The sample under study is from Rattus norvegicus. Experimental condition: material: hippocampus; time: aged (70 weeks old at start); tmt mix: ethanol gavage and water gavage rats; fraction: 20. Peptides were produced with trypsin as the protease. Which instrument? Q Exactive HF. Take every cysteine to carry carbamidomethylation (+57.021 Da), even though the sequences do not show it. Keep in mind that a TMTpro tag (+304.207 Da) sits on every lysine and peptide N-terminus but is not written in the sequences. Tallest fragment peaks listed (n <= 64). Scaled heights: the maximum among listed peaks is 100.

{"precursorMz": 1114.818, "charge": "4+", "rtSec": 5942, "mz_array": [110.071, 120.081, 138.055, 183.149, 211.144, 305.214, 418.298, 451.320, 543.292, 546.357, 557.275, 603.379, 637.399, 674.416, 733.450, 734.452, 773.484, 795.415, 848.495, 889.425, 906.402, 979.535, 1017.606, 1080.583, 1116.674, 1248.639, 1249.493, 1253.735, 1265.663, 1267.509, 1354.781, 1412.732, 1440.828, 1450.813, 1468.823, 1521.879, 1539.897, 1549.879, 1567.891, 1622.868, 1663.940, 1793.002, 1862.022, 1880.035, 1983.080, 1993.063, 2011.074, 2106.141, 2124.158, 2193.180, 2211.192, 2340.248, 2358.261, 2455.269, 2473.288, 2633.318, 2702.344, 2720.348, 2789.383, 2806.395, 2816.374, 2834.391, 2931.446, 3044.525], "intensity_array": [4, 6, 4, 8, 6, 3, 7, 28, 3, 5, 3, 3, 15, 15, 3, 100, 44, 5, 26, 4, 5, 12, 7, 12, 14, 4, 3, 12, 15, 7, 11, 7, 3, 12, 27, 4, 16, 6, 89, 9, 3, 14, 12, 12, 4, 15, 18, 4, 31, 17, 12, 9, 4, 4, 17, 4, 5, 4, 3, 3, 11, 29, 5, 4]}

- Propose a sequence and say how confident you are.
  1) LQGAVPFVHTNVPQSMLSFDCSNPLFGQTMNPWK: firm, 99%

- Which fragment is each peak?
  110.071 imm. H, 120.081 imm. F, 183.149 PL-CO internal, 211.144 PL internal, 305.214 tag ion, 418.298 b1, 451.320 y1, 543.292 PLFGQ internal, 546.357 b2, 557.275 PQSML internal, 603.379 b3, 637.399 y2, 674.416 b4, 734.452 y3, 773.484 b5, 848.495 y4, 979.535 y5, 1017.606 b7, 1080.583 y6, 1116.674 b8, 1248.639 y8-NH3, 1253.735 b9, 1265.663 y8, 1354.781 b10, 1412.732 y9, 1440.828 a11, 1450.813 b11-H2O, 1468.823 b11, 1539.897 a12, 1549.879 b12-H2O, 1567.891 b12, 1622.868 y11, 1793.002 b14, 1862.022 b15-H2O, 1880.035 b15, 1983.080 a16, 1993.063 b16-H2O, 2011.074 b16, 2106.141 b17-H2O, 2124.158 b17, 2193.180 b18-H2O, 2211.192 b18, 2340.248 b19-H2O, 2358.261 b19, 2455.269 b20-H2O, 2473.288 b20, 2633.318 b21, 2702.344 b22-H2O, 2720.348 b22, 2806.395 a23, 2816.374 b23-H2O, 2834.391 b23, 2931.446 b24, 3044.525 b25

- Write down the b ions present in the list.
  b1, b2, b3, b4, b5, b7, b8, b9, b10, b11, b12, b14, b15, b16, b17, b18, b19, b20, b21, b22, b23, b24 and b25.

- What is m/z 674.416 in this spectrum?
  Ion: b4. m/z: 674.416. Corresponds to the first 4 residues (LQGA), charge 1+.

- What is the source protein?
  Fatty-acid amide hydrolase 1 (Faah, P97612), residues 176 to 209.